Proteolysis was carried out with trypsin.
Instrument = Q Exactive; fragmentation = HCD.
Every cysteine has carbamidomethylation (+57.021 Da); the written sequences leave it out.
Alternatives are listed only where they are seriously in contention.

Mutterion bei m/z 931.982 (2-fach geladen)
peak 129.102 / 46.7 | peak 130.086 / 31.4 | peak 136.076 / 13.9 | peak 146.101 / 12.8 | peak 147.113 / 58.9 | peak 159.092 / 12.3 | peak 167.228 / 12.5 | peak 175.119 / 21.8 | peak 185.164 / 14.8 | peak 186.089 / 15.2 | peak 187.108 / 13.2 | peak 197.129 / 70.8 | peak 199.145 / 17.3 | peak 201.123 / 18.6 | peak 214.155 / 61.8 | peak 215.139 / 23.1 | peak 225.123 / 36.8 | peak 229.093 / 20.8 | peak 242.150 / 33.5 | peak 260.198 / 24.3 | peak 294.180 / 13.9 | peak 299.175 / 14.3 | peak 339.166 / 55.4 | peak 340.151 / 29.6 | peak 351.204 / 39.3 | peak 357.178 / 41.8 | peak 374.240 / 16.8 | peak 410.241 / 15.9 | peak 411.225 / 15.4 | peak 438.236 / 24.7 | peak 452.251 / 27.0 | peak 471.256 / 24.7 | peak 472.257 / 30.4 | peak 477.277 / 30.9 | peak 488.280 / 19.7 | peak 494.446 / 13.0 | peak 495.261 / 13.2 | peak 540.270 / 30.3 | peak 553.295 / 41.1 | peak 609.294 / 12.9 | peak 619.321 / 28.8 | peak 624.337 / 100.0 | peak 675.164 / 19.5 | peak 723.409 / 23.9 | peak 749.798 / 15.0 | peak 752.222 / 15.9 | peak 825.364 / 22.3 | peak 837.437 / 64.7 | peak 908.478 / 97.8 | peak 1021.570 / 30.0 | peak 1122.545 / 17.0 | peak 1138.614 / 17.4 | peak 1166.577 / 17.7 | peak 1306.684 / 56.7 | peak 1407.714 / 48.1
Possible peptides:
- QLDVTGNNIANVATTGFK, probability 99%
PTMs: none; Formula: C80H131N23O28; Bonds covered: 14 of 17; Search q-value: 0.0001; Precursor neutral mass: 1861.949 Da
Ion assignments: y1-H2O (129.10), y1-NH3 (130.09), y1 (147.11), int(AN) (186.09), int(VT) (201.12), a2 (214.16), b2-NH3 (225.12), int(NN) (229.09), b2 (242.15), y2 (294.18), b3-H2O (339.17), b3-NH3 (340.15), y3 (351.20), b3 (357.18), b4-H2O (438.24), y4 (452.25), b5-NH3 (540.27), y5 (553.30), y6 (624.34), y7 (723.41), b8-NH3 (825.36), y8 (837.44), y9 (908.48), y10 (1021.57), b11-H2O (1122.55), y13 (1306.68), y14 (1407.71)